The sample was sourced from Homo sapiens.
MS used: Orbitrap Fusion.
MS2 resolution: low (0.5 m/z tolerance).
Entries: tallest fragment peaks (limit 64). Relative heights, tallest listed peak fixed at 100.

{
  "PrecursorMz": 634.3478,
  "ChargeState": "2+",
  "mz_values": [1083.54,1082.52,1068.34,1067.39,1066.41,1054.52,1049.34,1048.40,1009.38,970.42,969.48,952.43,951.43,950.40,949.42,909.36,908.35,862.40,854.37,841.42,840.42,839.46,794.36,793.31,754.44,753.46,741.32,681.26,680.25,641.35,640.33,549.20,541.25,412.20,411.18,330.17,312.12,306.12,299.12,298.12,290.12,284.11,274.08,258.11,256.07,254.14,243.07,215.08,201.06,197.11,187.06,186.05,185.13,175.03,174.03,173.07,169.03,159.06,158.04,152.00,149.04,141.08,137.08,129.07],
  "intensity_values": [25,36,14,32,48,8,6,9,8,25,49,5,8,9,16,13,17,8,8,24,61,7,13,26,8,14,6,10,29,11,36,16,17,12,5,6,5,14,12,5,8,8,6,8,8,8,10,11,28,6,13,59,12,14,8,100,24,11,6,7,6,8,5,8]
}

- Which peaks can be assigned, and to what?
  185.13 y_1, 298.12 y_2, 412.20 y_3, 541.25 y_4, 640.33 y_5, 753.46 y_6, 840.42 y_7, 969.48 y_8, 1082.52 y_9, 186.05 b_2, 299.12 b_3, 1083.54 b_10, 169.03 b_2-17, 411.18 b_4-17, 839.46 b_8-17, 158.04 a_2, 641.35 y_5 M+1, 754.44 y_6 M+1, 841.42 y_7 M+1

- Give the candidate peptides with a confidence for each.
  GQLESIVENIR(+10) (prob. 0.99)

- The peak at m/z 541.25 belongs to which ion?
  The ion y_4 gives the peak at m/z 541.25; it corresponds to the last 4 residues (ENIR), charge 1+.

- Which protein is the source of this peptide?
  ATP-dependent 6-phosphofructokinase, liver type (PFKL, P17858), residues 475 to 485.

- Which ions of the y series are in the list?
  y1, y2, y3, y4, y5, y6, y7, y8 and y9.

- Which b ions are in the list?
  b2, b3 and b10.